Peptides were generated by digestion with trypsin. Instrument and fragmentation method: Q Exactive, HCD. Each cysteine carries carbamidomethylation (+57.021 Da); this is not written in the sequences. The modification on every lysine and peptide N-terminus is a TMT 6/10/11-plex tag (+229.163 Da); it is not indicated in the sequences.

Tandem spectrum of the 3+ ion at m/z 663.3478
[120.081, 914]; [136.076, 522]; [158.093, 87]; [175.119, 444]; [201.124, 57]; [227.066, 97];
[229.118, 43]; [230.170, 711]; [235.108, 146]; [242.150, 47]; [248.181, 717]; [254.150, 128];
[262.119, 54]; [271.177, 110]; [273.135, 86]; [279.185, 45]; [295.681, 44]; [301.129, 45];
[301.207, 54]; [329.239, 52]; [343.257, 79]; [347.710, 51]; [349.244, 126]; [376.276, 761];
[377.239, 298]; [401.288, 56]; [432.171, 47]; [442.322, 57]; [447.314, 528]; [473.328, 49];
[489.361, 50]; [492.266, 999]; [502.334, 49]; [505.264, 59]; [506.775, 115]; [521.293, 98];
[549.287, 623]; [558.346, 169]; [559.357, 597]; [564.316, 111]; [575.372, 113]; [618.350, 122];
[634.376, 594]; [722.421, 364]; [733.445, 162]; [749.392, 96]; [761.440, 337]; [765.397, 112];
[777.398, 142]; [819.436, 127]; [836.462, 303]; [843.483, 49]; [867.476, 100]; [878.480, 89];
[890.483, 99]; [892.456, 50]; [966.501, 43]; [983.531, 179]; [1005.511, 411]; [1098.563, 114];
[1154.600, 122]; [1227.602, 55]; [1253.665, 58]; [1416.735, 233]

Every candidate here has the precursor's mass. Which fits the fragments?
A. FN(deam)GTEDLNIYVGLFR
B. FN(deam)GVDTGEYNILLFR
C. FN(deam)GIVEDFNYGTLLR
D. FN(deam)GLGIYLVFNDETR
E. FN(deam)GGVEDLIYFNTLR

FN(deam)GIVEDFNYGTLLR, candidate C.

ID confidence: almost certain
Matched peaks:
y1: 175.119
y3: 401.288
y4: 502.334
y5: 559.357
y6: 722.421
y7: 836.462
y8: 983.531
y9: 1098.563
y10: 1227.602
b1: 377.239
b2: 492.266
b3: 549.287
b5: 761.440
b6: 890.483
b7: 1005.511
y1-NH3: 158.093
y2-NH3: 271.177
y7-NH3: 819.436
y8-NH3: 966.501
a1: 349.244
a3: 521.293
a5: 733.445
internal-VE-CO: 201.124
internal-VE: 229.118
internal-FN: 262.119
immonium F: 120.081
immonium Y: 136.076
tag ion: 230.170